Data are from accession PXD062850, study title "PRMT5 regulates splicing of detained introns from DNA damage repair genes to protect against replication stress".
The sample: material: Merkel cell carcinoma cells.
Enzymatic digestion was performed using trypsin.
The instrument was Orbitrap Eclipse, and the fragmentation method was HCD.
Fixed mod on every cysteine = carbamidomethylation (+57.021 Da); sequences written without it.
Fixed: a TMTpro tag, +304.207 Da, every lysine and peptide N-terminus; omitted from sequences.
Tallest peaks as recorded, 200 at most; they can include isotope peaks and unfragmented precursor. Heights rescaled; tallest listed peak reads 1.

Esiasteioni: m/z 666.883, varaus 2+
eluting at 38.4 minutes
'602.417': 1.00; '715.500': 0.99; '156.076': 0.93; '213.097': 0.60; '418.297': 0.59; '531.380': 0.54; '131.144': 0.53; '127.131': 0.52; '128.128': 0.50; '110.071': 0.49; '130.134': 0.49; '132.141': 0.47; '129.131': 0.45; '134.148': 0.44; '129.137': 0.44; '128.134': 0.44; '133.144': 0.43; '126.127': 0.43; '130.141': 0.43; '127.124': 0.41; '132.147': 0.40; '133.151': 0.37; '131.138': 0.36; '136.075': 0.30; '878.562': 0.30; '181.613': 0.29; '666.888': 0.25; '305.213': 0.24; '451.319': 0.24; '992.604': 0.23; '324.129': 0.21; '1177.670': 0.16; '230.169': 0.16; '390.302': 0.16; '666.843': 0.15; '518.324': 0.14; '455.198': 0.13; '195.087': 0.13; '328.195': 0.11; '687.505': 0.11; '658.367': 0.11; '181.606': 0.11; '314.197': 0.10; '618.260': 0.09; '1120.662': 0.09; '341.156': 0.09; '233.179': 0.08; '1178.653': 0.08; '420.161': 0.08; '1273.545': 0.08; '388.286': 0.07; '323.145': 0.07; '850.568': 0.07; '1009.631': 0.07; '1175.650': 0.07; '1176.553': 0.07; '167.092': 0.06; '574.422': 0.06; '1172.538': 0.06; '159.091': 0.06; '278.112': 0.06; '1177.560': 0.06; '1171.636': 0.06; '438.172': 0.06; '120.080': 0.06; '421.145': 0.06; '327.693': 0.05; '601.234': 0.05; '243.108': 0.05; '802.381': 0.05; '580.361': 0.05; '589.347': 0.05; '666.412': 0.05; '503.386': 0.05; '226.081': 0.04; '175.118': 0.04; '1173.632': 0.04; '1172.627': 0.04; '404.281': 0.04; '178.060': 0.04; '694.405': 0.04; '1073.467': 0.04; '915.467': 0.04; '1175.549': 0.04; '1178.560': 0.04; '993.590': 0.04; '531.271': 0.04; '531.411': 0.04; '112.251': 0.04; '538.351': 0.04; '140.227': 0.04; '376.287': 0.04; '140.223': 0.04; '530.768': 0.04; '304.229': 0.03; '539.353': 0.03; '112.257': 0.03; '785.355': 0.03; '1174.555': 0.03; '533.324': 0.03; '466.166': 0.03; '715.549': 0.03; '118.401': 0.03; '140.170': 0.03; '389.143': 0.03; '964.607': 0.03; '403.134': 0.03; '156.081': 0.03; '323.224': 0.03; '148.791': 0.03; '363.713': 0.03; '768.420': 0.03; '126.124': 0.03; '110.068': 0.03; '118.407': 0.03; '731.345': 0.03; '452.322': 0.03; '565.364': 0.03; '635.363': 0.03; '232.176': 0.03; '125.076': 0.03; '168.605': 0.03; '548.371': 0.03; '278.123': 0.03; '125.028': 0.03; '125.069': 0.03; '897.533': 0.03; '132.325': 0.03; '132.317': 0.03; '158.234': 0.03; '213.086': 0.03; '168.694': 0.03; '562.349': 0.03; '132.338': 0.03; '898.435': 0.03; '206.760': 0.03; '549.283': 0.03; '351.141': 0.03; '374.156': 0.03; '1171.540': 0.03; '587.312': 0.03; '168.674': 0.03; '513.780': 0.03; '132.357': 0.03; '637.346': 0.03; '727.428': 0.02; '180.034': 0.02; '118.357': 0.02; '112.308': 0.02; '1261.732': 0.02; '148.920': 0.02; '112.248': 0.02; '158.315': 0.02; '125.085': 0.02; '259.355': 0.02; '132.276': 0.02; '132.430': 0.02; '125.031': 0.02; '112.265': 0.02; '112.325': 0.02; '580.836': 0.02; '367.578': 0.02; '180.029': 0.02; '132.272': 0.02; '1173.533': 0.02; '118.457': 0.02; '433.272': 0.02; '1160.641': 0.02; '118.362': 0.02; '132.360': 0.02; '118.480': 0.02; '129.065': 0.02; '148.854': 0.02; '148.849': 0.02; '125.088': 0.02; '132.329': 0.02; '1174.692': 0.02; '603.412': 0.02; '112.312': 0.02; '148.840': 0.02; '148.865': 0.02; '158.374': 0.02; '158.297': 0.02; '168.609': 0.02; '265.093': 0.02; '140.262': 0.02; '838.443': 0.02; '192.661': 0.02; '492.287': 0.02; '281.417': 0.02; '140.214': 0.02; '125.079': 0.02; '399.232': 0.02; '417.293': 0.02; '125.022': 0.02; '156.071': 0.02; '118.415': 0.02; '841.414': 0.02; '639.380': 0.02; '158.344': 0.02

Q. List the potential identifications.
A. {"LLALYNQGH": 0.99}

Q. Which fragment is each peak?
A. 602.417 b3, 715.500 b4, 156.076 y1, 213.097 y2, 418.297 b1, 531.380 b2, 131.144 reporter ion, 127.131 reporter ion, 128.128 reporter ion, 110.071 Imm-H, 130.134 reporter ion, 132.141 reporter ion, 129.131 reporter ion, 134.148 reporter ion, 129.137 reporter ion, 128.134 reporter ion, 133.144 reporter ion, 126.127 reporter ion, 130.141 reporter ion, 127.124 reporter ion, 132.147 reporter ion, 133.151 reporter ion, 131.138 reporter ion, 136.075 Imm-Y, 878.562 b5, 305.213 whole tag, 992.604 b6, 324.129 y3-NH3, 390.302 a1, 455.198 y4, 195.087 y2-H2O, 687.505 a4, 658.367 precursor-NH3^2, 618.260 y5, 1120.662 b7, 341.156 y3, 323.145 y3-H2O, 850.568 a5, 574.422 a3, 278.112 int. YN, 438.172 y4-NH3, 601.234 y5-NH3, 243.108 int. NQ, 802.381 y7, 503.386 a2, 915.467 y8, 785.355 y7-NH3, 964.607 a6, 126.124 reporter ion, 731.345 y6, 898.435 y8-NH3

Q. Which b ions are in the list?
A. b1, b2, b3, b4, b5, b6 and b7.

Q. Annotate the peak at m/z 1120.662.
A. The annotation at m/z 1120.662 is b7, which stands for the first 7 residues (LLALYNQ), charge 1+.

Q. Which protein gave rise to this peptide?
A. Synaptic vesicle membrane protein VAT-1 homolog (VAT1, Q99536), residues 345 to 353.

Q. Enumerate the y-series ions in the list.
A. y1, y2, y3, y4, y5, y6, y7 and y8.